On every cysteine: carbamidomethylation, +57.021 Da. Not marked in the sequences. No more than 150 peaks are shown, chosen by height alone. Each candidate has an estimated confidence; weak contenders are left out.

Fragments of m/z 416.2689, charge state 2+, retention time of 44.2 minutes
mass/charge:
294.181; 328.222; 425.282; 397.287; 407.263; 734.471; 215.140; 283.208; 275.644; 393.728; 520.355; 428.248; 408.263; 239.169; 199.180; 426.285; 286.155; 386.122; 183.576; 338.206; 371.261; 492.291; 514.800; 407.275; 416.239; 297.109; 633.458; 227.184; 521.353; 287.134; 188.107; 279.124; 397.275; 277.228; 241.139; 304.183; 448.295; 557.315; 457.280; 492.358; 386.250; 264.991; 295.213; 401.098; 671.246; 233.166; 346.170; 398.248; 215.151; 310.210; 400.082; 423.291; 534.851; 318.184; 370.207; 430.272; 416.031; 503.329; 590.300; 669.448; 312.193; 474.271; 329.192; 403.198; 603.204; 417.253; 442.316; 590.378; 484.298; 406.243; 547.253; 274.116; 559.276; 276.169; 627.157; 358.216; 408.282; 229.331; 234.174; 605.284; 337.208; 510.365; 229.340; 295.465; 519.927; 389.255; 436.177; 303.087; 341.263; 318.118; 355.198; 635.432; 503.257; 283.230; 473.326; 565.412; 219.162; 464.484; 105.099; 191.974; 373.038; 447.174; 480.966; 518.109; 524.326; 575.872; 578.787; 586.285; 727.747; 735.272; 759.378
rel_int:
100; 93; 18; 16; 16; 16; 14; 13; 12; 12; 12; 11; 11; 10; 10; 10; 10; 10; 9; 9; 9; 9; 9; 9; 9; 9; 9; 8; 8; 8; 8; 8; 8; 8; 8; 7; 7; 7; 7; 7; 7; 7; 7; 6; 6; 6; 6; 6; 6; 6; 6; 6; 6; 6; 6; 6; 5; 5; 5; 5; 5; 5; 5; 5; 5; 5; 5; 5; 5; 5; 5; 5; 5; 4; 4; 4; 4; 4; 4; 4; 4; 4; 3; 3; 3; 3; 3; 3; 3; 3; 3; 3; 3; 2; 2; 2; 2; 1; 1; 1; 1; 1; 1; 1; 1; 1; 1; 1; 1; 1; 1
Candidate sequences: {"PTLLLFK": "more likely than not, 80%"}
Marked peaks: y2 at 294.18, y3 at 407.26, y4 at 520.36, y6 at 734.47, b3 at 312.19, b4 at 425.28, y2-H2O at 276.17, y3-H2O at 389.26, y4-NH3 at 503.33, TLL-H2O internal at 310.21, TLL internal at 328.22, b4 isotope at 426.29

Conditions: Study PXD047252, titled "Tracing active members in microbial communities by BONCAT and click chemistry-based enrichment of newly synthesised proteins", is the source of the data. The study covers Saccharomyces cerevisiae and Escherichia coli str. K-12 substr. W3110. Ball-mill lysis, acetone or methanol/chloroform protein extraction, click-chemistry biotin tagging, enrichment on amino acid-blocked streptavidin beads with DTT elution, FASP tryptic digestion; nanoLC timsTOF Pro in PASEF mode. Conditions of this sample: extract: newly synthesised protein eluate (amino acid-blocked streptavidin beads). Digestion of the proteins employed trypsin. Measured on Bruker Daltonics timsTOF series.